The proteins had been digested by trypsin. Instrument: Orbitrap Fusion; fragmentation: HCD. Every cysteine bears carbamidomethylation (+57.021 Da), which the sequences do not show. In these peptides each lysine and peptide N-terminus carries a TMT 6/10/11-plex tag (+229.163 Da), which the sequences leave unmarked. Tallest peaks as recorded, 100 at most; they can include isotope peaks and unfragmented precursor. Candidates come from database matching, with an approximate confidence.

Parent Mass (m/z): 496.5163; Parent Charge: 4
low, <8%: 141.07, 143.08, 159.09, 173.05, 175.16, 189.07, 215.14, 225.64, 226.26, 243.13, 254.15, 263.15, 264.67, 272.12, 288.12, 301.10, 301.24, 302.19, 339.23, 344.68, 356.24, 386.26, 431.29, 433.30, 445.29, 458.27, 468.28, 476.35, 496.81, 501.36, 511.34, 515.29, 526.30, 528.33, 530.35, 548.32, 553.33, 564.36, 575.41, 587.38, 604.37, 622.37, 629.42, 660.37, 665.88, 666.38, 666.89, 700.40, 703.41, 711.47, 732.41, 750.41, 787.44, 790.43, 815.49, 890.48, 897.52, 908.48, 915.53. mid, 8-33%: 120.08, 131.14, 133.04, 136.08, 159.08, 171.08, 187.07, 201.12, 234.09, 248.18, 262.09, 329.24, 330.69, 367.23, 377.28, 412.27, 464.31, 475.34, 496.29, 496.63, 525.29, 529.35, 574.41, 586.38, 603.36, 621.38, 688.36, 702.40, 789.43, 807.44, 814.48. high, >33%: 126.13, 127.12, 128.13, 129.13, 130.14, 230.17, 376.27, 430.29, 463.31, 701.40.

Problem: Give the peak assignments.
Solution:
376.27 y1 +K
463.31 y2 +S
564.36 y3 +T
621.38 y4 +G
750.41 y5 +E
807.44 y6 +G
908.48 y7 +T
329.24 b1 +V
430.29 b2 +T
529.35 b3 +V
586.38 b4 +G
701.40 b5 +D
814.48 b6 +I
915.53 b7 +T
445.29 y2-H2O
603.36 y4-H2O
302.19 y4-H2O²⁺
732.41 y5-H2O
789.43 y6-H2O
890.48 y7-H2O
412.27 b2-H2O
511.34 b3-H2O
897.52 b7-H2O
301.24 a1
501.36 a3
141.07 internal TG-H2O
159.08 internal TG
173.05 internal GD
187.07 internal GE
201.12 internal TV
215.14 internal IT
234.09 internal TC-CO
262.09 internal TC
272.12 internal VGD
288.12 internal TGE
133.04 C(cam) immonium
230.17 intact tag
126.13 reporter ion
127.12 reporter ion
128.13 reporter ion
129.13 reporter ion
130.14 reporter ion
131.14 reporter ion
377.28 y1 iso1
431.29 b2 iso1
464.31 y2 iso1
530.35 b3 iso1
587.38 b4 iso1
604.37 y4-H2O iso1
622.37 y4 iso1
702.40 b5 iso1
703.41 b5 iso2
790.43 y6-H2O iso1
815.49 b6 iso1

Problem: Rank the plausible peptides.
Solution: VTVGDITCTGEGTSK
Confidence: high

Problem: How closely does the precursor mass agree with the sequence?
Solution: The error is -1.8 ppm, given a calculated m/z of 496.5172.